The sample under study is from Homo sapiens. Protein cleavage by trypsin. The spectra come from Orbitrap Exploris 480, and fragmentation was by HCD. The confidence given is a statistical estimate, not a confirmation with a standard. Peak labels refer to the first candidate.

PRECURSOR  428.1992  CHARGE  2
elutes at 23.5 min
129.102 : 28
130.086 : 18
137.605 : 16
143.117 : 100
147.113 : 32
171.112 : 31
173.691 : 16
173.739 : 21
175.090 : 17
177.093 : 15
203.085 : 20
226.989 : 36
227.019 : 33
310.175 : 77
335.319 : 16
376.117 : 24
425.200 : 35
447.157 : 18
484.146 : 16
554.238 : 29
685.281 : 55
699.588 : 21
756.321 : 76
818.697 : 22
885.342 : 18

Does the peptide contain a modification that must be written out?
Negative.

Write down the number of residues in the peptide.
Its length is 7 residues.

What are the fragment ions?
y1-H2O: 129.102
y1-NH3: 130.086
a2: 143.117
y1: 147.113
b2: 171.112
int. AM-CO: 175.090
int. AM: 203.085
y2: 310.175
int. MED: 376.117
y3: 425.200
y4: 554.238
y5: 685.281
y6: 756.321

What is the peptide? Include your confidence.
VAMEDYK 99%